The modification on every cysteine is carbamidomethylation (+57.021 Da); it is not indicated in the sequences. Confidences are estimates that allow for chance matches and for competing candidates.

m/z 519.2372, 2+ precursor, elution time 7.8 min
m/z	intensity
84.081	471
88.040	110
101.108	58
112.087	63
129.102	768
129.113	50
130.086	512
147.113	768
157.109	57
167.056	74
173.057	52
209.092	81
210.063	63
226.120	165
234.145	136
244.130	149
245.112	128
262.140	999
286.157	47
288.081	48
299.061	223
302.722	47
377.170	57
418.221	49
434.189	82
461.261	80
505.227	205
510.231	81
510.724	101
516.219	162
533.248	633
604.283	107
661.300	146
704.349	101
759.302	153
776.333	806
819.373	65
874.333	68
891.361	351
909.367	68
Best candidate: RFNDAGDDK
ID confidence: 0.99
Modifications: none | Elemental formula: C42H64N14O17 | Precursor mass error: +2.4 ppm | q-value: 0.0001 | Protein: ATP synthase subunit alpha, mitochondrial (atp-1, Q9XXK1) | Location: 216-224 | Species: Caenorhabditis elegans | Stretches of unproven order: R1-N3
Identified fragments: 84.081 immonium K-NH3, 88.040 immonium D, 101.108 immonium K, 112.087 immonium R-NH3, 129.102 y1-H2O, 129.113 a1, 130.086 y1-NH3, 147.113 y1, 173.057 int. GD, 244.130 y2-H2O, 245.112 y2-NH3, 262.140 y2, 288.081 int. GDD, 377.170 y3, 418.221 b3, 434.189 y4, 505.227 y5, 510.231 parent-H2O++, 510.724 parent-NH3++, 516.219 b4-NH3, 533.248 b4, 604.283 b5, 661.300 b6, 759.302 b7-NH3, 776.333 b7, 874.333 b8-NH3, 891.361 b8

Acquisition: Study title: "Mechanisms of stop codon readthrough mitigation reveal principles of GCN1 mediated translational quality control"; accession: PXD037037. The study covers Caenorhabditis elegans and Homo sapiens. The proteins underwent trypsin digestion. Fragmentation by HCD; spectra measured on Q Exactive HF.